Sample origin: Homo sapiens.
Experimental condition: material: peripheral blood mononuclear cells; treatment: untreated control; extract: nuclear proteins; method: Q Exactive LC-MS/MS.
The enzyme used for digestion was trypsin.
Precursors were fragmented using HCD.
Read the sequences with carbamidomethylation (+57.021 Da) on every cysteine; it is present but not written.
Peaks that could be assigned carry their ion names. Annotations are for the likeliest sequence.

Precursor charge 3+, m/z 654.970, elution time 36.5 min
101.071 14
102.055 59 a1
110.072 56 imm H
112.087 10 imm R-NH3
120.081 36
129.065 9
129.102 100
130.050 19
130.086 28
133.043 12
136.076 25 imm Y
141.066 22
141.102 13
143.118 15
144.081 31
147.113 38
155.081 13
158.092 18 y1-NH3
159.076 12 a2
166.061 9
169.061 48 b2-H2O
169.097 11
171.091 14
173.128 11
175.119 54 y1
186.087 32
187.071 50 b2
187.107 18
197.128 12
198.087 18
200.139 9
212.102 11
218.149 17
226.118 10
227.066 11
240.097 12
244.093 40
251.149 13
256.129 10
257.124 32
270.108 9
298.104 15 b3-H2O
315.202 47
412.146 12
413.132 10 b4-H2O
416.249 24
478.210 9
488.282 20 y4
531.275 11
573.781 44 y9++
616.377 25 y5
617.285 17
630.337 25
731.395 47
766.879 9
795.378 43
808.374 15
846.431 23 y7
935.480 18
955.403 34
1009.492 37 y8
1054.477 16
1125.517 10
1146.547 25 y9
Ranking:
  EGEDSSVIHYDDKAIER [high]
Mods: none | Formula: C82H127N23O33 | Calculated monoisotopic mass: 1961.8967 Da | Intensity explained: 35% | Cleavages seen: 7 of 16 | From protein: Chromodomain-helicase-DNA-binding protein 4 (CHD4, Q14839) | Residues: 1240-1256 | Measured neutral mass: 1961.888 Da | Order taken from the database: E1-G2, E3-I8, A14-E16
Likely interfering peptide: EGGEGFTVDTPAK (2+, m/z 654.31): y1 (147.113), y2 (218.149), b3 (244.093), y3 (315.202), y4 (416.249), y5 (531.275), y7 (731.395), y9 (935.480)